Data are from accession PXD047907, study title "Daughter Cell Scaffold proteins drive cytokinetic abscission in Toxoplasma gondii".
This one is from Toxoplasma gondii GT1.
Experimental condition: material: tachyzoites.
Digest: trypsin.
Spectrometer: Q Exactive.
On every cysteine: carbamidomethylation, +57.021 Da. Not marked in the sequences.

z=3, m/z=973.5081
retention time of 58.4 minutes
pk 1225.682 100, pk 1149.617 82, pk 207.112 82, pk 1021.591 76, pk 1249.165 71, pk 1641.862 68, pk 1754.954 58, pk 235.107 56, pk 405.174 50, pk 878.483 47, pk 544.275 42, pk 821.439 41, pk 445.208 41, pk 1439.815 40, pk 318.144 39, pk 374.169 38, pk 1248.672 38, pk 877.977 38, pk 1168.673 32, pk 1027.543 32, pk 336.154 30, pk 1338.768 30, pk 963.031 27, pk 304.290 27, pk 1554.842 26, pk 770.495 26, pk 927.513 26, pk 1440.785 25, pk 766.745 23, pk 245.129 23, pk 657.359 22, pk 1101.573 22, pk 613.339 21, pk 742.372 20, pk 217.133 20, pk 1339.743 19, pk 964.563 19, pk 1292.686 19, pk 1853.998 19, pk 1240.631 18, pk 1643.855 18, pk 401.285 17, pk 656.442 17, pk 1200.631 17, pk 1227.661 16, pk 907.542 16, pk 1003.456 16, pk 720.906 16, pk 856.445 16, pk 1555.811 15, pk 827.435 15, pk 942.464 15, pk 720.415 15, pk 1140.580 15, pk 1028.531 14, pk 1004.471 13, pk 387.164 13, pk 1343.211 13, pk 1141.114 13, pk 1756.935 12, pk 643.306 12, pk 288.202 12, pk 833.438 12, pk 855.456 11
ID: AYTSPTPFEAVLSDTLGFGGHNAALLLR [almost certain]
Formula: C133H204N34O40
Theoretical neutral mass: 2917.4974 Da
Precursor mass error: +1.7 ppm
Intensity explained: 78%
Backbone bonds with an ion: 21 of 27
From protein: Nodulation protein E (TGGT1_293590, A0A125YFZ7)
Taxon: Toxoplasma gondii
Stretches of unproven order: A1-Y2, P5-T6, P7-F8, A23-L25, L27-R28
Peak annotations: a2 207.112, int. PF-CO 217.133, b2 235.107, int. PF 245.129, y2 288.202, b3-H2O 318.144, b3 336.154, int. PFE 374.169, y3 401.285, b4-H2O 405.174, int. PFEA 445.208, int. PFEAV 544.275, y12^2 613.339, int. PTPFEA 643.306, y6 656.442, int. PFEAVL 657.359, y14^2 720.415, y7 770.495, y16^2 821.439, y17^2 877.977, y17^2 M+1 878.483, y8 907.542, y18^2 927.513, y19^2 963.031, y9 964.563, y10 1021.591, y20^2 1027.543, y22-NH3^2 1141.114, y22^2 1149.617, y11 1168.673, y12 1225.682, y24^2 1248.672, y24^2 M+1 1249.165, y13 1338.768, y14 1439.815, y15 1554.842, y16 1641.862, y17 1754.954, y18 1853.998